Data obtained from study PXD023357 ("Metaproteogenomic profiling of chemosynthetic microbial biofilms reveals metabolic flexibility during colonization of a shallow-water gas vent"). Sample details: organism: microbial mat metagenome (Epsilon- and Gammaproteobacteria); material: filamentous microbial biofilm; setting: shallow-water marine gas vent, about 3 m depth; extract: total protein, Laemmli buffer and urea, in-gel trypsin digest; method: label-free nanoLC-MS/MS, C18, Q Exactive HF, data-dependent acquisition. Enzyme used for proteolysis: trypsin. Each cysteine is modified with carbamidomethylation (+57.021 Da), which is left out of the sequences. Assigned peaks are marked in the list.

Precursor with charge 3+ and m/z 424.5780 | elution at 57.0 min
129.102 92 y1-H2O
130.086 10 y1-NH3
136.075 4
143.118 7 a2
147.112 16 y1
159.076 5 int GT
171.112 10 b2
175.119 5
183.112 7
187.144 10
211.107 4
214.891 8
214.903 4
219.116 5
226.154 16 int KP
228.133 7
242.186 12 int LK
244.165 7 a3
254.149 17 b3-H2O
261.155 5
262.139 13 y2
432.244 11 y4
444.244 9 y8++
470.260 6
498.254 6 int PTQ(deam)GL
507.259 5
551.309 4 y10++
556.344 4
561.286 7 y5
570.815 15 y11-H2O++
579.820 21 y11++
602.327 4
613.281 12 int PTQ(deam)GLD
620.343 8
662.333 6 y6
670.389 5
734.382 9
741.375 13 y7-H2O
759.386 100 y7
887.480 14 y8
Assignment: IGTLKPTQ(deam)GLDK - firm
Modified residues: deamidation on Q8
Theoretical neutral mass: 1270.7133 Da
Error: -0.9 ppm
Matched intensity: 81%
Measured neutral mass: 1270.712 Da
Residues the ladder does not order: T3-L4, G9-L10